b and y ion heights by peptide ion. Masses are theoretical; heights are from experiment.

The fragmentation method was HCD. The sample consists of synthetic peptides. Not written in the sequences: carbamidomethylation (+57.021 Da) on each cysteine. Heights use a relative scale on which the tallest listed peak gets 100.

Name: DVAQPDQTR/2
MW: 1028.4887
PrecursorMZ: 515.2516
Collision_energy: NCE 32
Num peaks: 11
175.119 4 y1
215.103 27 b2
276.167 2 y2
286.140 9 b3
308.656 5 y5++
404.225 12 y3
414.198 1 b4
519.252 3 y4
616.305 100 y5
744.363 11 y6
815.401 26 y7

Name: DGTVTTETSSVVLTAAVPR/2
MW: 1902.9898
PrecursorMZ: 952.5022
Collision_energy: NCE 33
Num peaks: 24
173.056 4 b2
175.119 13 y1
272.172 69 y2
274.103 62 b3
371.240 22 y3
373.172 10 b4
442.277 20 y4
474.219 12 b5
513.314 31 y5
575.267 3 b6
614.362 48 y6
704.310 5 b7
727.446 57 y7
805.357 6 b8
826.515 82 y8
925.583 33 y9
1012.615 53 y10
1099.647 80 y11
1177.558 1 b12
1200.695 100 y12
1329.737 62 y13
1430.785 65 y14
1531.833 68 y15
1630.901 3 y16

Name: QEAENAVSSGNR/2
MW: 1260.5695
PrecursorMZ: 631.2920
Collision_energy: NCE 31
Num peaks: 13
175.119 7 y1
258.108 53 b2
289.162 9 y2
329.146 16 b3
346.183 10 y3
433.215 21 y4
458.188 6 b4
520.247 100 y5
619.316 59 y6
690.353 34 y7
804.396 49 y8
933.438 25 y9
1004.476 51 y10

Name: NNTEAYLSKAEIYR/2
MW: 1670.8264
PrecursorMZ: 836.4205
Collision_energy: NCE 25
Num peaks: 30
175.119 17 y1
229.093 55 b2
330.141 23 b3
338.182 16 y2
451.266 21 y3
459.183 26 b4
490.282 1 y8++
530.221 31 b5
571.814 8 y9++
580.309 18 y4
607.332 18 y10++
651.346 42 y5
671.854 15 y11++
693.284 19 b6
722.378 49 y12++
779.399 9 y13++
779.441 22 y6
806.368 11 b7
866.473 100 y7
893.400 5 b8
979.557 70 y8
1021.495 4 b9
1092.532 7 b10
1142.620 67 y9
1213.658 63 y10
1221.575 8 b11
1334.659 6 b12
1342.700 36 y11
1443.748 16 y12
1497.722 4 b13

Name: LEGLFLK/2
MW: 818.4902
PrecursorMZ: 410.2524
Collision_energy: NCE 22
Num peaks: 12
147.113 4 y1
243.134 39 b2
260.197 4 y2
300.155 3 b3
353.710 1 y6++
407.265 5 y3
413.239 1 b4
520.349 2 y4
560.308 2 b5
577.371 100 y5
673.392 1 b6
706.413 44 y6

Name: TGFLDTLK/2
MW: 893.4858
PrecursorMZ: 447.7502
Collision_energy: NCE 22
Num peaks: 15
147.113 7 y1
159.076 59 b2
260.197 2 y2
306.145 29 b3
361.245 9 y3
368.716 36 y6++
397.226 4 y7++
419.229 4 b4
476.271 31 y4
534.256 4 b5
589.356 85 y5
635.304 1 b6
736.424 100 y6
748.388 1 b7
793.445 64 y7

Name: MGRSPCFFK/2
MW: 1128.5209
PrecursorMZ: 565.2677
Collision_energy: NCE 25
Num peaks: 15
147.113 100 y1
294.181 70 y2
345.147 20 b6++
345.170 16 b3
418.681 20 b7++
432.202 9 b4
441.250 14 y3
471.237 5 y7++
492.215 30 b8++
499.747 11 y8++
689.286 24 b6
698.333 9 y5
785.365 11 y6
836.354 73 b7
983.423 71 b8